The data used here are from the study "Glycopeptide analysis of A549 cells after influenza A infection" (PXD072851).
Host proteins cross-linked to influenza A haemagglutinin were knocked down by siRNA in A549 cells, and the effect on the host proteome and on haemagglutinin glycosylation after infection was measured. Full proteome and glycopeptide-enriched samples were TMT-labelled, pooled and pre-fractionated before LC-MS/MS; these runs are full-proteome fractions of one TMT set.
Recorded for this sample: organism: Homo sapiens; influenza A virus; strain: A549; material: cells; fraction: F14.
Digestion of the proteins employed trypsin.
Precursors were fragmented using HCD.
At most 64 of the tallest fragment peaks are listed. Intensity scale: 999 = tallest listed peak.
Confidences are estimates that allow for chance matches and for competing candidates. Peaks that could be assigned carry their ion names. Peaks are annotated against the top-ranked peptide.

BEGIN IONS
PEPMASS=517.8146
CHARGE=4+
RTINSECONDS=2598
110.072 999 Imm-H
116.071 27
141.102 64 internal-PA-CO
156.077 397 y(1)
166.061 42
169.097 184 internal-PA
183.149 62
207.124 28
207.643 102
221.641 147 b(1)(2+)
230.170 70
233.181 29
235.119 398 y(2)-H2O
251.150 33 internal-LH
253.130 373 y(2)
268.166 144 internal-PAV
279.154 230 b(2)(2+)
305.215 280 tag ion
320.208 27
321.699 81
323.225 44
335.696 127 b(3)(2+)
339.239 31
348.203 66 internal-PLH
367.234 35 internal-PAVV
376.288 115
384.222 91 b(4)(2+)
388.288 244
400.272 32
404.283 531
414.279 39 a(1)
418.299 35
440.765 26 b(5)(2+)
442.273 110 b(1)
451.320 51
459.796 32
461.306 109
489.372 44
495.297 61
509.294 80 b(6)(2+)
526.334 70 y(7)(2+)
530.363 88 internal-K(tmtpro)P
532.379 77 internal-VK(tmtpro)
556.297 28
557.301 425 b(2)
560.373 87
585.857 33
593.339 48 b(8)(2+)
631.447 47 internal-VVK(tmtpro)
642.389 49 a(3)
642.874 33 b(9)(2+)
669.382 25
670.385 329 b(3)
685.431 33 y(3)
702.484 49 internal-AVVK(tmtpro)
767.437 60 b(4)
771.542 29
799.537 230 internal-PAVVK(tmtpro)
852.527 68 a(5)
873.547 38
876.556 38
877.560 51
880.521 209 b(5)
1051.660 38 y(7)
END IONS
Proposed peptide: (tmtpro)-HDLPLHPAVVK(tmtpro)PH 99%
Theoretical neutral mass: 2067.2239 Da; Share of listed intensity explained: 73%; Bond coverage: 11 of 12; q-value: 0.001; Taxon: Homo sapiens; Precursor neutral mass: 2067.229 Da; Specificity: one end was not made by the enzyme; Stretches of unproven order: P7-A8